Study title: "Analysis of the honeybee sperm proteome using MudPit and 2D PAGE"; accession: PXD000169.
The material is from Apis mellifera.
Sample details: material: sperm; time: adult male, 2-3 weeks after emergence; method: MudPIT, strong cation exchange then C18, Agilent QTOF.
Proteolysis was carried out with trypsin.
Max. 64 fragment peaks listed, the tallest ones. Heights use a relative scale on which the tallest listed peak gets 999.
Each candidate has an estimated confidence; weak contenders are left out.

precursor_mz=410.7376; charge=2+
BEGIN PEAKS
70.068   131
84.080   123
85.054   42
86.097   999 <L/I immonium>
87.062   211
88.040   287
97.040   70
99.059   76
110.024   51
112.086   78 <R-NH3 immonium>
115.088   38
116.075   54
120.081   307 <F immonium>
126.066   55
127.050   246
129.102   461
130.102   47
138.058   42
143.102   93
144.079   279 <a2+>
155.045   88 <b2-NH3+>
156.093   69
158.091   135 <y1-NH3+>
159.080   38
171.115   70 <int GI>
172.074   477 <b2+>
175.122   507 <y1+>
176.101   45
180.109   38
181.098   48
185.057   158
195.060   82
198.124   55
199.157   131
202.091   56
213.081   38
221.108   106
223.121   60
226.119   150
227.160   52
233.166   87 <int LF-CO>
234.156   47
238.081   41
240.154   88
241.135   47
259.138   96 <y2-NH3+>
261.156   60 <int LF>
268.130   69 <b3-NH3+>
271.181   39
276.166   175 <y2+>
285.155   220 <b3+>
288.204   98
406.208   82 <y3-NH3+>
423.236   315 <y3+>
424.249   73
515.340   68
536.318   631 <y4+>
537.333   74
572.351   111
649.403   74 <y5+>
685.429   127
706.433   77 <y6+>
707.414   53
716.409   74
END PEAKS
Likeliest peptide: NGILFTR (confidence 0.99)
PTMs: none; Chemical formula: C37H61N11O10; Bonds covered: 6 of 6; Protein match: Uncharacterized protein LOC113218572 (LOC113218572, A0A7M7MQ95); Position in protein: 86-92; Measured neutral mass: 819.461 Da